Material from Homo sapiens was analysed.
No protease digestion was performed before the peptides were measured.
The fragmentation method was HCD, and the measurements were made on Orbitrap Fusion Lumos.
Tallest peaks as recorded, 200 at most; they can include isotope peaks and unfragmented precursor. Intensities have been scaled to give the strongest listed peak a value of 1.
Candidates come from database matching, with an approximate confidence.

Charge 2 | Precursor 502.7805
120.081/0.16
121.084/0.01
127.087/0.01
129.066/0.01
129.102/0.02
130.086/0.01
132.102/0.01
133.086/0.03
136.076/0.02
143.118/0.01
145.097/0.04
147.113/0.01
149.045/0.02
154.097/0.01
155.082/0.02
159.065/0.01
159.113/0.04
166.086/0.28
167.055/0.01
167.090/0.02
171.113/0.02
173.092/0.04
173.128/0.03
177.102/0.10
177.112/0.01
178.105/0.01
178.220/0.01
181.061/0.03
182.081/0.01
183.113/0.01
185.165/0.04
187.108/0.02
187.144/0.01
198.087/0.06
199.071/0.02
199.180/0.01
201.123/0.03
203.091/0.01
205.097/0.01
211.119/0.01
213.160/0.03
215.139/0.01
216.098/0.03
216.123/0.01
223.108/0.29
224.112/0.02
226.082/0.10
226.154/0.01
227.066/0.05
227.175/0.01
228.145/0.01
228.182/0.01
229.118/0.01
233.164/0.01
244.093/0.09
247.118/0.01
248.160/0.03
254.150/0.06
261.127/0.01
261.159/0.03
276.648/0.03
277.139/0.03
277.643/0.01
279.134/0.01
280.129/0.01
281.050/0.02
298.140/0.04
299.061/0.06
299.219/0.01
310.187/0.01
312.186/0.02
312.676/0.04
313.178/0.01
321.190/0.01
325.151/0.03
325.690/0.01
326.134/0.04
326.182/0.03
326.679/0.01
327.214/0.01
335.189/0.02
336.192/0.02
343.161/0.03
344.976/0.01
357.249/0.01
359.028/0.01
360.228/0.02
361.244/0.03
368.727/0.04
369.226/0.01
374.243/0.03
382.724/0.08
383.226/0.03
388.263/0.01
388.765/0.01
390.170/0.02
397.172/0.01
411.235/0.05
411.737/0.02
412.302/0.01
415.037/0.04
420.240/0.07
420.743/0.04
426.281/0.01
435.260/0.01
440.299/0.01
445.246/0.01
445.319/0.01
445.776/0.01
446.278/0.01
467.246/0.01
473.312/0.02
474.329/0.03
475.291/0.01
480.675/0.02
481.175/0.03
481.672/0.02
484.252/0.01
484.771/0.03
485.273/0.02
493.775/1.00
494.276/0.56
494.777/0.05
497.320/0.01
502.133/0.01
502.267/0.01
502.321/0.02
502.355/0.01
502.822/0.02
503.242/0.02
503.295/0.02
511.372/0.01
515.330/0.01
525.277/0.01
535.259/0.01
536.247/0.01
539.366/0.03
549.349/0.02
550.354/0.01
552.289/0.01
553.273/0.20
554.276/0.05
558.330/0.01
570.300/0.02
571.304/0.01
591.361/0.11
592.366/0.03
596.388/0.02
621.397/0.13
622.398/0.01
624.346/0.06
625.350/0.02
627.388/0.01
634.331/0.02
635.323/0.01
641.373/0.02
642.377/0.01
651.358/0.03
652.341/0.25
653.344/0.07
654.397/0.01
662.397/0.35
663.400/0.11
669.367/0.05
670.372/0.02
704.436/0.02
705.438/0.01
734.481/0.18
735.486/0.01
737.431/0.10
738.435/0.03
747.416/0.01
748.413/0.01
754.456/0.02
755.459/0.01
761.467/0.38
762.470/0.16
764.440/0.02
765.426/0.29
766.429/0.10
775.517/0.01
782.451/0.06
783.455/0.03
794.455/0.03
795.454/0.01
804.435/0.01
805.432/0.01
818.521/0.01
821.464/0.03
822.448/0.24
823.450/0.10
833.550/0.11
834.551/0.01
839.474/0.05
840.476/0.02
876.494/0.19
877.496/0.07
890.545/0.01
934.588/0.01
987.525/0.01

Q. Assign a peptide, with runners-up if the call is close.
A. QDVARVLGF
Estimated probability: 99%

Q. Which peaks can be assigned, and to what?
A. 493.775 precursor-H2O++, 494.276 precursor-H2O++ M+1, 761.467 y7, 662.397 y6, 765.426 b7-NH3, 223.108 y2, 166.086 y1, 652.341 b6-NH3, 822.448 b8-NH3, 553.273 b5-NH3, 876.494 y8, 120.081 immonium F, 762.470 y7 M+1, 663.400 y6 M+1, 591.361 y5, 766.429 b7-NH3 M+1, 226.082 b2-H2O, 823.450 b8-NH3 M+1, 244.093 b2, 382.724 b7-H2O++, 877.496 y8 M+1, 420.240 b8++, 653.344 b6-NH3 M+1, 782.451 b7, 411.235 b8-H2O++, 839.474 b8, 669.367 b6, 494.777 precursor-H2O++ M+2, 227.066 b2-NH3, 554.276 b5-NH3 M+1, 326.134 b3-NH3, 420.743 b8++ M+1, 185.165 internal-VL-CO, 343.161 b3, 216.098 a2, 277.139 b5-NH3++, 651.358 b6-H2O, 592.366 y5 M+1, 325.151 b3-H2O, 213.160 internal-VL, 821.464 b8-H2O, 383.226 b7-H2O++ M+1, 783.455 b7 M+1, 276.648 b5-H2O++, 326.182 b6-H2O++, 224.112 y2 M+1, 840.476 b8 M+1, 570.300 b5, 764.440 b7-H2O, 336.192 y3, 754.456 a7, 641.373 a6, 171.113 internal-VA, 167.090 y1 M+1, 411.737 b8-H2O++ M+1, 670.372 b6 M+1, 335.189 b6++, 552.289 b5-H2O, 121.084 immonium F M+1, 426.281 internal-VARV, 205.097 y2-H2O, 327.214 internal-VAR, 228.145 internal-AR, 755.459 a7 M+1, 435.260 y4, 440.299 internal-ARVL, 571.304 b5 M+1, 277.643 b5-NH3++ M+1, 397.172 b4-NH3, 642.377 a6 M+1, 143.118 internal-VA-CO

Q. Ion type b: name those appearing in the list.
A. b2, b3, b5, b6, b7 and b8.

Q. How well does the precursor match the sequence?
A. A theoretical m/z of 502.7798 puts the error at +1.4 ppm.

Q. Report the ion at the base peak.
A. m/z: 493.775 | Ion: precursor-H2O++ | Description: the whole peptide after loss of water

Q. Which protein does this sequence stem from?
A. Paraneoplastic antigen Ma1 (PNMA1, Q8ND90), residues 117 to 125.